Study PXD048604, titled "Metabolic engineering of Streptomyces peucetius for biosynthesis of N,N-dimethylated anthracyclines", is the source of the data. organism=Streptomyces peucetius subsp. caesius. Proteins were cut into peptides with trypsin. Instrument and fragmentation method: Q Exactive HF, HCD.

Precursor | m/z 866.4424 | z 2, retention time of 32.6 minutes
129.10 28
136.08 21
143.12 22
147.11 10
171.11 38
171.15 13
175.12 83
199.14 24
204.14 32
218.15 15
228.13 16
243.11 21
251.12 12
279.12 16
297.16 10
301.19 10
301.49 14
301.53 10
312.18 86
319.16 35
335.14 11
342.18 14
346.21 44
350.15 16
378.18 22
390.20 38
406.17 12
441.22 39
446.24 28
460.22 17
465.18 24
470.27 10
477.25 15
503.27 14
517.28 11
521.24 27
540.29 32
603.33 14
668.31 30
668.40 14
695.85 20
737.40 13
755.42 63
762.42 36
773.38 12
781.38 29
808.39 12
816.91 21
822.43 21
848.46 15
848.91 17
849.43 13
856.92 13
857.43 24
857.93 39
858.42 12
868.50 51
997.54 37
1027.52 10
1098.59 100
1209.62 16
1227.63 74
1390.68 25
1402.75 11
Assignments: 175.12 -> y1, 312.18 -> y2, 441.22 -> y3, 540.29 -> y4, 755.42 -> y6, 868.50 -> y7, 997.54 -> y8, 1098.59 -> y9, 1227.63 -> y10, 1390.68 -> y11, 695.85 -> y11²⁺, 781.38 -> y13²⁺, 816.91 -> y14²⁺, 171.11 -> b2, 228.13 -> b3, 342.18 -> b4, 737.40 -> y6-H2O, 1209.62 -> y10-H2O, 808.39 -> y14-NH3²⁺, 143.12 -> a2, 857.43 -> precursor-H2O²⁺, 857.93 -> precursor-NH3²⁺, 243.11 -> internal AGN, 335.14 -> internal GNY, 406.17 -> internal AGNY, 136.08 -> immonium Y
Interpretation: VAGNYETELSKVEHR - 0.99
Chemical formula: C74H118N22O26; Monoisotopic mass: 1730.8588 Da; Mass error: +6.6 ppm; Matched intensity: 56%; Precursor neutral mass: 1730.870 Da